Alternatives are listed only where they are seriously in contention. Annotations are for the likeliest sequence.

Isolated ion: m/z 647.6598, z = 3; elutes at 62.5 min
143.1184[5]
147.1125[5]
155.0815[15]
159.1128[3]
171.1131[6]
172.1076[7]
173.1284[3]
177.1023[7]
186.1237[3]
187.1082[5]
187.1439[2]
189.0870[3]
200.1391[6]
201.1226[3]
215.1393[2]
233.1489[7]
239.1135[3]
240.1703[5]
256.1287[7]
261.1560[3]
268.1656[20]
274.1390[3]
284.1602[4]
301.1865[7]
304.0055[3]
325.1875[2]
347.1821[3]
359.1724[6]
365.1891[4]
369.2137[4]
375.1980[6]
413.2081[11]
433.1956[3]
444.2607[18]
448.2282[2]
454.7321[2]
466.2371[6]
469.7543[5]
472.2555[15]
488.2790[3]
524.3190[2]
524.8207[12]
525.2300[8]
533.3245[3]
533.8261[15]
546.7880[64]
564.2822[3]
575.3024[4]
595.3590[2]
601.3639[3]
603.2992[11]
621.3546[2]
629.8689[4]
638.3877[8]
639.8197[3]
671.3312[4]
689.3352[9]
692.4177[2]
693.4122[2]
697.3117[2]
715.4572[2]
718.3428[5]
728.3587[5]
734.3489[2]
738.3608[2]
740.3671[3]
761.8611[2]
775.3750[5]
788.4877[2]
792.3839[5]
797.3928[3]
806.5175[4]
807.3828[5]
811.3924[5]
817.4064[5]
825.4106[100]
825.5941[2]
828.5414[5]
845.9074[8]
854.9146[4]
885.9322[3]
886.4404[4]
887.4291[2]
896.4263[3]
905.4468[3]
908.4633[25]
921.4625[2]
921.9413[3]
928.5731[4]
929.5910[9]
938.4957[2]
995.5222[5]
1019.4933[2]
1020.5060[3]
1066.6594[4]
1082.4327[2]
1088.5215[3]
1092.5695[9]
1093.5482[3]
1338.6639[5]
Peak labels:
mz,ion
233.1489,y2
1338.6639,y12
738.3608,y13^2
885.9322,y16^2
921.4625,y17^2
171.1131,b2
466.2371,b5
603.2992,b6
797.3928,b8
689.3352,b13^2
811.3924,b15^2
854.9146,b16^2
905.4468,b17^2
215.1393,y2-18
564.2822,y10-17^2
448.2282,b5-18
845.9074,b16-18^2
896.4263,b17-18^2
143.1184,a2
575.3024,a6
886.4404,y16^2 isotope
Rank 1: VAASHHPPDRPPDPFSTL
Conf.: very likely
PTMs: none | Chemical formula: C87H129N25O26 | Calculated mass: 1939.9541 Da | Error: +1.8 ppm | Backbone bonds with an ion: 9 of 17 | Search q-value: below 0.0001 | Protein match: Nuclear factor 1 (NFIA, A0AAA9T9F8) | Taxon: Bos taurus

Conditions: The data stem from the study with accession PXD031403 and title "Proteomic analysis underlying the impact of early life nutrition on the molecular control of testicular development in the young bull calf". The sample was obtained from Bos taurus. Sample details: material: testes parenchyma. Enzyme: trypsin. The measurements used Q Exactive as the mass spectrometer and HCD for fragmentation.